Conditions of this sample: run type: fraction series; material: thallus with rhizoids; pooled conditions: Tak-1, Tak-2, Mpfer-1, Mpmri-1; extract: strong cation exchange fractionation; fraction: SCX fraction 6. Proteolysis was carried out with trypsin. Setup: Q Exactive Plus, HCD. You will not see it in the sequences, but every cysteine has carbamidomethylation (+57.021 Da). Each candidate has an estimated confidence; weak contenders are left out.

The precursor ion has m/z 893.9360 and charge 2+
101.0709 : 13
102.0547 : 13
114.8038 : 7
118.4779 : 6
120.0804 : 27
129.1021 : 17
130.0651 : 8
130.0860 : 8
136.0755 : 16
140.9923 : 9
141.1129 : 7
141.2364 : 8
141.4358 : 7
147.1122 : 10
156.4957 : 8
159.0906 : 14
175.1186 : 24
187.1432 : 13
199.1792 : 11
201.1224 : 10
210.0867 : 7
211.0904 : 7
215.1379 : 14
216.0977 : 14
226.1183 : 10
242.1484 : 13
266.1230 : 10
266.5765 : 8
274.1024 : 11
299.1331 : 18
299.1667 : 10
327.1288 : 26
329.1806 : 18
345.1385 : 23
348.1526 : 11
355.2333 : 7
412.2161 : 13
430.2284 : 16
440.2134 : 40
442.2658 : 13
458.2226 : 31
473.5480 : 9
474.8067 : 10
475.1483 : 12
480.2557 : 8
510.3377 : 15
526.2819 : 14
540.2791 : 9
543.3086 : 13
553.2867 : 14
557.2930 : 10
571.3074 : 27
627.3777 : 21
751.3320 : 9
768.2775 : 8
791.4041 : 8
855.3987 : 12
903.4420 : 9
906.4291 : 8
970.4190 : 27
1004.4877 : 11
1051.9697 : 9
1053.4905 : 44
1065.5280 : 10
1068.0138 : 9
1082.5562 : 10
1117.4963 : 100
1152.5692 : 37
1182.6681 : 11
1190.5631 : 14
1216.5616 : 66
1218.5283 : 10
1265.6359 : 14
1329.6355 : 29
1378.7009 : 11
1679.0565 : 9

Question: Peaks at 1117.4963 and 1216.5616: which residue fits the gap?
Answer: Observed 99.0653, residue mass 99.0684, matched to valine (V).

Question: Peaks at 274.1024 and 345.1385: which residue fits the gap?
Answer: A residue mass of 71.0371, that of alanine (A), matches the observed gap of 71.0361.

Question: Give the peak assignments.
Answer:
mz,ion
175.1186,y1 +R
480.2557,y4 +TGF
855.3987,y7 +EVM(+15.99)
970.4190,y8 +D
1117.4963,y9 +F
1216.5616,y10 +V
1329.6355,y11 +L
274.1024,b3 +ESG
345.1385,b4 +A
458.2226,b5 +L
571.3074,b6 +L
791.4041,y7-CH4SO
906.4291,y8-CH4SO
1053.4905,y9-CH4SO
1152.5692,y10-CH4SO
327.1288,b4-H2O
440.2134,b5-H2O
102.0547,a1
430.2284,a5
543.3086,a6
216.0977,internal SGA
242.1484,internal GAL
329.1806,internal SGAL
355.2333,internal GALL
120.0804,F immonium

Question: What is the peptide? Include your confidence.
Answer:
1. ESGALLVFDEVM(+15.99)TGFR, 99%

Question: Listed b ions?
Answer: b3, b4, b5 and b6.